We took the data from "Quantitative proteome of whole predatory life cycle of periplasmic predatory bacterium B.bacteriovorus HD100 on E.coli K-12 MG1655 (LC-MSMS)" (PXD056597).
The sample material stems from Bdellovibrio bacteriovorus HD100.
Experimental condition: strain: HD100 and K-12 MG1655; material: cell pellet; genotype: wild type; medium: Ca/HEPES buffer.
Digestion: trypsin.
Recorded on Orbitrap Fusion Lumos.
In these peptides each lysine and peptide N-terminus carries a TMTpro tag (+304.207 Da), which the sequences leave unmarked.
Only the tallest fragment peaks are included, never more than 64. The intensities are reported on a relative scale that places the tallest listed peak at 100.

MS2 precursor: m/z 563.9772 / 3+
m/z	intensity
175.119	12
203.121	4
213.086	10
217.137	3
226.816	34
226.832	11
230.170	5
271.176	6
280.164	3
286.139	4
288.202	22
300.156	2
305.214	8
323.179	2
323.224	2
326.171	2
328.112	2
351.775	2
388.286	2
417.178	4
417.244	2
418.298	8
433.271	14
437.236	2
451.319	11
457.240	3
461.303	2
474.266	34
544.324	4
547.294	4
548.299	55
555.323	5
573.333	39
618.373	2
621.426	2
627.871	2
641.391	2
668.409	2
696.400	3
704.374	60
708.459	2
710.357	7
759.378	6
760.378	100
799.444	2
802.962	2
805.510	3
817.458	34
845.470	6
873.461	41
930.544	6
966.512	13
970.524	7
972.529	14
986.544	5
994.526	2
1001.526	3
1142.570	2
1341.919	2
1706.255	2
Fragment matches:
| m/z | ion |
|---|---|
| 175.119 | y1 +R |
| 288.202 | y2 +I |
| 417.244 | y3 +E |
| 474.266 | y4 +G |
| 573.333 | y5 +V |
| 704.374 | y6 +M |
| 817.458 | y7 +I |
| 930.544 | y8 +I |
| 433.271 | b1 +Q |
| 548.299 | b2 +D |
| 760.378 | b4 +PD |
| 873.461 | b5 +I |
| 986.544 | b6 +I |
| 271.176 | y2-NH3 |
| 457.240 | y4-NH3 |
| 555.323 | y5-H2O |
| 799.444 | y7-H2O |
| 845.470 | a5 |
| 213.086 | internal DP |
| 286.139 | internal VGE |
| 300.156 | internal GEI |
| 326.171 | internal PDI |
| 328.112 | internal DPD |
| 417.178 | internal MVGE |
| 305.214 | tag ion |
First choice: QDPDIIMVGEIR
Match probability: 0.99
Could also be: none in contention
Mods: only the fixed ones
Elemental formula: C67[13C]7H125N17[15N]2O23S
Theoretical neutral mass: 1688.9092 Da
Mass error: +0.3 ppm
Share of listed intensity explained: 73%
Protein match: protein-secreting ATPase (Bd1596, Q6MMN0)
Neutral mass: 1688.910 Da
Stretches of unproven order: P3-D4